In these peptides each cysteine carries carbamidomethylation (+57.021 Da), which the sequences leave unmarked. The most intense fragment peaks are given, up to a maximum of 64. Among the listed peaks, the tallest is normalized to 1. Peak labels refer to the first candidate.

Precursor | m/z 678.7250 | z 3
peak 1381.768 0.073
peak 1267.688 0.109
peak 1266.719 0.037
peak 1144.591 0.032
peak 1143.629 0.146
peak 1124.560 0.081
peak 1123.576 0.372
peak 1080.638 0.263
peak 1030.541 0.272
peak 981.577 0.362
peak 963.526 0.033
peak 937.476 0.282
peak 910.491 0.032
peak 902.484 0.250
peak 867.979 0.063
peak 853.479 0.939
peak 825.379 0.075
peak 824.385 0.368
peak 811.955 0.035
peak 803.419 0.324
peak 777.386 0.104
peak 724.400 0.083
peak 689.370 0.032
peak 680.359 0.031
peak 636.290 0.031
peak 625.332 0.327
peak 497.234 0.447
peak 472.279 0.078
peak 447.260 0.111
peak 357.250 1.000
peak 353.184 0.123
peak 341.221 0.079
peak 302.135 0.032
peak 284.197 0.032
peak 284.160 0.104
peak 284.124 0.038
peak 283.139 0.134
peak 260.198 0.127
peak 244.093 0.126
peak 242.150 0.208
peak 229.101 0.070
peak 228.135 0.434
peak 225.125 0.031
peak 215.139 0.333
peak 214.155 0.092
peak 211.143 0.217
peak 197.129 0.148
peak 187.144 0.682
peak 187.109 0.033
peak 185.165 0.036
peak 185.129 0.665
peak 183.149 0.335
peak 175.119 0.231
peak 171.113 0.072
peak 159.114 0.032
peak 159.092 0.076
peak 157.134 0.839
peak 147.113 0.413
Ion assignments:
y1	147.11
a2	157.13
internal SV-CO	159.11
internal PL-CO	183.15
b2	185.13
internal SV	187.11
internal PL	211.14
internal QL-CO	214.16
internal VQ	228.14
internal QL	242.15
internal QD	244.09
y2	260.20
internal PAN	283.14
internal DSV-H2O	284.12
b3	284.20
internal DSV	302.14
internal LVQ	341.22
y3	357.25
y4	472.28
internal PANVD	497.23
y15++	811.96
y8	853.48
y9	981.58
y10	1080.64
y13	1381.77
Match: ALVQLQDSVVKPANVDPLK
How sure: firm, 99%
Mods: none
Molecular formula: C91H156N24O28
Mass error: +0.5 ppm
Share of listed intensity explained: 58%
Precursor neutral mass: 2033.153 Da

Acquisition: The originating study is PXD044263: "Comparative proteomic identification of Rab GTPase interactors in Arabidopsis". Organism of origin: Arabidopsis thaliana. Sample conditions: strain: Col-0; material: roots; treatment: naphthyl acetic acid; dose: 5 µM; time: 3 days after treatment (17 days growth); medium: 0.3x Murashige and Skoog, 1% sucrose, liquid; extract: anti-GFP co-immunoprecipitation of crosslinked microsomes. The proteins were cleaved with trypsin. The instrument in this experiment was Q Exactive.